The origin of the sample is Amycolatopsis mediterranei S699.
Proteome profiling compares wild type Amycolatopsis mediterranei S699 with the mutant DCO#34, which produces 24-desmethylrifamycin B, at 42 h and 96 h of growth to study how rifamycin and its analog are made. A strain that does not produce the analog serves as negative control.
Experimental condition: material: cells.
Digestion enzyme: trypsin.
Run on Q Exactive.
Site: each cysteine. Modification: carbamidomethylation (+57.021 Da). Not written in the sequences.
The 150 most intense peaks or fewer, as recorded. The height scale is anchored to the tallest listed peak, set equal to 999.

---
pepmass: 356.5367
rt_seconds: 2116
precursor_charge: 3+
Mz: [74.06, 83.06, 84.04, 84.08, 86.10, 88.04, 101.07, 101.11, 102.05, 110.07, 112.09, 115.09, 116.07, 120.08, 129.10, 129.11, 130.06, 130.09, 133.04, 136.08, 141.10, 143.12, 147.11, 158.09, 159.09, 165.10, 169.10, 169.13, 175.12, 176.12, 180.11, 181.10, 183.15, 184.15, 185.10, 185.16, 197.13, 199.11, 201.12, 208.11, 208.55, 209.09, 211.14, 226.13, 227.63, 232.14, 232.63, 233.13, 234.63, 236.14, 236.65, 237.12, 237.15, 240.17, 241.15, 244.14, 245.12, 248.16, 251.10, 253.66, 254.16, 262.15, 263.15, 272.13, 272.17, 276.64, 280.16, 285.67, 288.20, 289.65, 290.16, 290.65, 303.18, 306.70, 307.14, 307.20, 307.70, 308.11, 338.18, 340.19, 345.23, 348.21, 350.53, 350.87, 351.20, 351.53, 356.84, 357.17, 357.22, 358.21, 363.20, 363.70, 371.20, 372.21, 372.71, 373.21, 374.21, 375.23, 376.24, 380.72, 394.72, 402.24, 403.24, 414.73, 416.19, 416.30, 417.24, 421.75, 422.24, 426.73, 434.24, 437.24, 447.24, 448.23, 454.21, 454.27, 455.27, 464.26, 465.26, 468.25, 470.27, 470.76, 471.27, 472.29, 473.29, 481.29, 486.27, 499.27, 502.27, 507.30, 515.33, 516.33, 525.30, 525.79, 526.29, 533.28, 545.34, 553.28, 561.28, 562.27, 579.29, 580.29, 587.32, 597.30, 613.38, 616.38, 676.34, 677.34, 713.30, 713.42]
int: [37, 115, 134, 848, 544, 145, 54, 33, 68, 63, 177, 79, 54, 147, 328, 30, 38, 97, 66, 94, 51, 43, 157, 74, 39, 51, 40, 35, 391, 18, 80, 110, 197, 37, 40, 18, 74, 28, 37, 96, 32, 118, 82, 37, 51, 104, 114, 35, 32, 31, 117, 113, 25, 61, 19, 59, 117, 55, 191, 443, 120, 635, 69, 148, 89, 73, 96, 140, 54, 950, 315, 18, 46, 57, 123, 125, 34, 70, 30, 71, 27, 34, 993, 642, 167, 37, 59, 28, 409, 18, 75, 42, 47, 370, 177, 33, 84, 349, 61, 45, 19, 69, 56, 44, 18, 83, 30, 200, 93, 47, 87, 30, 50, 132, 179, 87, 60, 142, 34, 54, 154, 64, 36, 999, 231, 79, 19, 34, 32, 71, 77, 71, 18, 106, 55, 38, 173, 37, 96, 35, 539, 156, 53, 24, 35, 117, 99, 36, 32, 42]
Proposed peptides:
1. QPVRDPLSR: secure
Mods: none
Molecular formula: C45H78N16O14
Theoretical neutral mass: 1066.5883 Da
Precursor error: -0.1 ppm
Matched intensity: 59%
Cleavages seen: 8 of 8
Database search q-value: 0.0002
From protein: Cell division protein SepF (sepF, A0A9R0NVQ4)
Residues: 103-111
Order not shown by the fragments: none
Interpreted peaks:
mz,ion
84.04,imm Q-NH3
86.10,imm L/I
88.04,imm D
101.07,a1
112.09,imm R-NH3
129.11,imm R
158.09,y1-NH3
169.13,int PV-CO
175.12,y1
176.12,y1 M+1
183.15,int PL-CO
184.15,int PL-CO M+1
197.13,int PV
201.12,int LS
208.11,b2-H2O
209.09,b2-NH3
211.14,int PL
232.14,b4-H2O++
232.63,b4-NH3++
233.13,b4-NH3++ M+1
236.65,y4++
237.15,y4++ M+1
241.15,b4++
244.14,y2-H2O
245.12,y2-NH3
262.15,y2
263.15,y2 M+1
272.13,int RD
289.65,b5-H2O++
290.16,b5-H2O++ M+1
290.65,b5-H2O++ M+2
338.18,b6-H2O++
350.53,prec-H2O+++
350.87,prec-H2O+++ M+1
351.20,prec-H2O+++ M+2
358.21,y3-NH3
363.20,y6-H2O++
363.70,y6-NH3++
371.20,int VRD
372.21,y6++
372.71,y6++ M+1
375.23,y3
376.24,y3 M+1
394.72,b7-H2O++
421.75,y7++
422.24,y7++ M+1
447.24,b8++
454.27,y4-H2O
464.26,b4-NH3
465.26,b4-NH3 M+1
468.25,int PVRD
470.27,y8++
472.29,y4
473.29,y4 M+1
481.29,b4
579.29,b5-NH3
580.29,b5-NH3 M+1
587.32,y5
676.34,b6-NH3